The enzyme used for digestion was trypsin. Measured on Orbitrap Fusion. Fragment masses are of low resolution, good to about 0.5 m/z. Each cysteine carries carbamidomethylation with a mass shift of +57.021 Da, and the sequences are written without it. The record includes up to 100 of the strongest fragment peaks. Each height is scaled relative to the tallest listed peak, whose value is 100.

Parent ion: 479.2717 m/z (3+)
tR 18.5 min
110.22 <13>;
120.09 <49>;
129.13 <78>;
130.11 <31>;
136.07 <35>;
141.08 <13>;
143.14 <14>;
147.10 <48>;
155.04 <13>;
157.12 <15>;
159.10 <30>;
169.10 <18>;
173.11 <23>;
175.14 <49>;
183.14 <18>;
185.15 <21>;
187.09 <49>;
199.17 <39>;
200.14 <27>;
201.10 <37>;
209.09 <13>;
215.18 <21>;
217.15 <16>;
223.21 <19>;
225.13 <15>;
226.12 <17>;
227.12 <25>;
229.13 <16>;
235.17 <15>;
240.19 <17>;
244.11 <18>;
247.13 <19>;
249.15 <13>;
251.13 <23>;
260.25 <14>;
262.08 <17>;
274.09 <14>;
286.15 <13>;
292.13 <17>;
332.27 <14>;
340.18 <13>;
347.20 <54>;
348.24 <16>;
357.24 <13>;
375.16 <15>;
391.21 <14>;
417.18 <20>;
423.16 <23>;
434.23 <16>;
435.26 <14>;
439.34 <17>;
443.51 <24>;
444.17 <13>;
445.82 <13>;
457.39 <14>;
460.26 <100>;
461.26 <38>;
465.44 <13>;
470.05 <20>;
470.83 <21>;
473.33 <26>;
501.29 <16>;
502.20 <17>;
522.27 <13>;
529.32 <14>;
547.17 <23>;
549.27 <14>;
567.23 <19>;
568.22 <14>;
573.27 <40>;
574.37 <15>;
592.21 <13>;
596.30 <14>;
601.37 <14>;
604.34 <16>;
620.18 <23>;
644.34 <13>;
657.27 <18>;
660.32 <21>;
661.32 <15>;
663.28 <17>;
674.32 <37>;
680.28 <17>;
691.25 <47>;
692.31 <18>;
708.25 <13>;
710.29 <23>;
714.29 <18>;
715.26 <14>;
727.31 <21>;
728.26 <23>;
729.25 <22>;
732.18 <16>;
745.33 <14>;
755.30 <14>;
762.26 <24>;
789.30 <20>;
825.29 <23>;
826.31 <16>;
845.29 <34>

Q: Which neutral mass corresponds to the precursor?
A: Taking the proton mass 1.00728 off the m/z and then multiplying by 3 gives 1434.793 Da.

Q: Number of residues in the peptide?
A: Number of residues: 15.

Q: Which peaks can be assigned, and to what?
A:
175.14 y1
347.20 y3
460.26 y4
573.27 y5
674.32 y6
745.33 y7
444.17 y9++
155.04 b2
292.13 b3
391.21 b4
549.27 b6
620.18 b7
691.25 b8
762.26 b9
657.27 y6-NH3
274.09 b3-H2O
461.26 y4 13C
574.37 y5 13C
692.31 b8 13C

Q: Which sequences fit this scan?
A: GPHVTGAAATLLTAR, 0.99

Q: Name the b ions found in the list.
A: b2, b3, b4, b6, b7, b8 and b9.

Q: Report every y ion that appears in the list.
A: y1, y3, y4, y5, y6, y7 and y9.

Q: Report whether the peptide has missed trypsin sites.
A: The peptide contains none.